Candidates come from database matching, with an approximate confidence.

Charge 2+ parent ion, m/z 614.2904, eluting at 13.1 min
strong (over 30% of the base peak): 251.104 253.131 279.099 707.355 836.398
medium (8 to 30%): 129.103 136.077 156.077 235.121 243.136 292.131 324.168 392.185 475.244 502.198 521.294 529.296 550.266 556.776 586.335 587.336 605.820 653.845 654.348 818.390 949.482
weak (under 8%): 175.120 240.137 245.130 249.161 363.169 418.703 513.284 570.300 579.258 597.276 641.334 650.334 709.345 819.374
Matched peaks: 521.294 (y4); 650.334 (y5); 707.355 (y6); 836.398 (y7); 418.703 (y7^2); 949.482 (y8); 475.244 (y8^2); 556.776 (y9^2); 279.099 (b2); 392.185 (b3); 129.103 (y1-18); 818.390 (y7-18); 819.374 (y7-17); 251.104 (a2); 243.136 (int. IE); 136.077 (Y immonium)
Leading candidate: DYIEGESMRK, secure, 99%
Theoretical neutral mass: 1226.5601 Da
Matched intensity: 54%
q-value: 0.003
Cleavage: one end was not made by the enzyme

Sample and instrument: Biological source: Desulfofundulus sp. TPOSR. Sample details: strain: TPOSR (DSM 110707); genome: GCF_011393055.1; material: cells; time: mid-exponential phase. Peptides were produced with trypsin as the protease. Acquisition: HCD on Orbitrap Exploris 480.